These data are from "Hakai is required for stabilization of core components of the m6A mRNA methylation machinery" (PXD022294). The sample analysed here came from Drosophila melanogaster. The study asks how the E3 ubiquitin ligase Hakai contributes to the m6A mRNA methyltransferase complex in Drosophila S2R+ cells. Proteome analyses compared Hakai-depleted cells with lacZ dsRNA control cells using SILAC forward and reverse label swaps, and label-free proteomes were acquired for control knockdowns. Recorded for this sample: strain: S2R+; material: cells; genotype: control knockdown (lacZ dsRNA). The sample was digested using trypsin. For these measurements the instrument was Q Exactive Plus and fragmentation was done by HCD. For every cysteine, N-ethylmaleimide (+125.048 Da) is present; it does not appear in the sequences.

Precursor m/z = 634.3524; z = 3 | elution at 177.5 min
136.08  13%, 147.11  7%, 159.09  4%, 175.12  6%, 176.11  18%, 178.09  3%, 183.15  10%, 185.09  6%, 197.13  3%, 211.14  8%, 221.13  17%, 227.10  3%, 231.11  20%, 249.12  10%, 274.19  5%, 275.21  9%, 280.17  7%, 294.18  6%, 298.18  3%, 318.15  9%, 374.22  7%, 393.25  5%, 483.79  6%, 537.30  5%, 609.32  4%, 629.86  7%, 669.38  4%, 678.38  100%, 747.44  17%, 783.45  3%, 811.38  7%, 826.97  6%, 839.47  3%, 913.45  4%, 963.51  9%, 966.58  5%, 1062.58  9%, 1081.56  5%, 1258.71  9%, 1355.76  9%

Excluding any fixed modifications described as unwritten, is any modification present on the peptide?
No, there is none to report.

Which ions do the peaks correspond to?
y12++	678.38
b2-H2O	231.11
y6	747.44
a2	221.13
b2	249.12
internal PL-CO	183.15
y12	1355.76
y2	275.21
y8	963.51
b3-H2O	318.15
y11	1258.71
y9	1062.58
internal PL	211.14
y1	147.11
y6++	374.22
internal SPL-H2O	280.17
y11++	629.86
internal SP	185.09
y15++	826.97
internal PPV	294.18
y4	537.30
internal PPVV	393.25
internal PPVVSE	609.32
y12-H2O++	669.38
b8	839.47
internal SPL	298.18
internal EP	227.10
y14++	783.45
internal PV	197.13

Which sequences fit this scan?
- FTSPLPPVVSEPIFDKK, 99%

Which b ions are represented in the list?
b2 and b8.